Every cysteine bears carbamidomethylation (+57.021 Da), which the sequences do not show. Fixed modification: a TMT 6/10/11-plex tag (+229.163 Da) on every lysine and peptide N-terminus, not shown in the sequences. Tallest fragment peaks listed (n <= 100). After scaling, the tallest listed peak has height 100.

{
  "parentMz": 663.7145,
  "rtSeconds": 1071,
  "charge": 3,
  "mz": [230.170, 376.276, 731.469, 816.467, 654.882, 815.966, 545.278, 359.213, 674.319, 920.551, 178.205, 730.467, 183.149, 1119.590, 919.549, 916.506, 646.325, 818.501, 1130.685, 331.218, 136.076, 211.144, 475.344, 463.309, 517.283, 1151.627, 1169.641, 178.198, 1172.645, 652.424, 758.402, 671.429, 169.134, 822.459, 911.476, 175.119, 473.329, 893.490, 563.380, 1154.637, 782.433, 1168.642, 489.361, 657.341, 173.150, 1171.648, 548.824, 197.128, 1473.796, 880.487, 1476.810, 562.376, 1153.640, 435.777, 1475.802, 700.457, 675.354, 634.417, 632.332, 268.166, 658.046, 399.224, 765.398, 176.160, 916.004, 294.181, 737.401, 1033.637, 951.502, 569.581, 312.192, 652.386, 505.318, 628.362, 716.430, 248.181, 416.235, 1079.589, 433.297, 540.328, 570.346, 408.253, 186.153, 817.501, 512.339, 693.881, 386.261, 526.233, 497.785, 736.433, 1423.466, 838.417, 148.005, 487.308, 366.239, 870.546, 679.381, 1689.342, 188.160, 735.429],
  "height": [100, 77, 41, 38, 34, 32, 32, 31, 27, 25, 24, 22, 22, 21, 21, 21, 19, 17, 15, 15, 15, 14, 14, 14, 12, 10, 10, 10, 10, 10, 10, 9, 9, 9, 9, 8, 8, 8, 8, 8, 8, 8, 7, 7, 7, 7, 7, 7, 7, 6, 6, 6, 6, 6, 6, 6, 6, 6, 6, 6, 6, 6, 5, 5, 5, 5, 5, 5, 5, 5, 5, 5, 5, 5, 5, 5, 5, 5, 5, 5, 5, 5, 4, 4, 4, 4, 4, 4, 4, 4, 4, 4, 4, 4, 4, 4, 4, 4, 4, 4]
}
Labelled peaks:
376.276: y(1)
475.344: y(2)
735.429: y(4)
822.459: y(5)
893.490: y(6)
1119.590: y(8)
815.966: y(11)++
359.213: b(1)
870.546: b(4)
435.777: b(4)++
548.824: b(6)++
294.181: y(3)-NH3++
331.218: a(1)
658.046: prec-NH3+++
512.339: internal PGK
230.170: cleaved tag
816.467: y(11)++ isotope
Best hit: EPGKPEASMEVK (prob. 0.99)
Mods: only the fixed ones
Molecular formula: C79[13C]12H152N17[15N]3O26S
Error: -0.2 ppm
Protein: Inter-alpha-trypsin inhibitor heavy chain H2 (Itih2, Q61703)
Residues: 879-890
Species: Mus musculus
Measured neutral mass: 1988.122 Da

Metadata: Species sampled: Mus musculus. Experimental condition: run type: fraction series; material: liver; genotype: Hlcs floxed; time: 24 h fasted; tmt mix: eGFP-injected control and iCre-injected Hlcs liver knockout; fraction: 1. The digestion used trypsin. Recorded with HCD fragmentation (instrument: Orbitrap Fusion Lumos).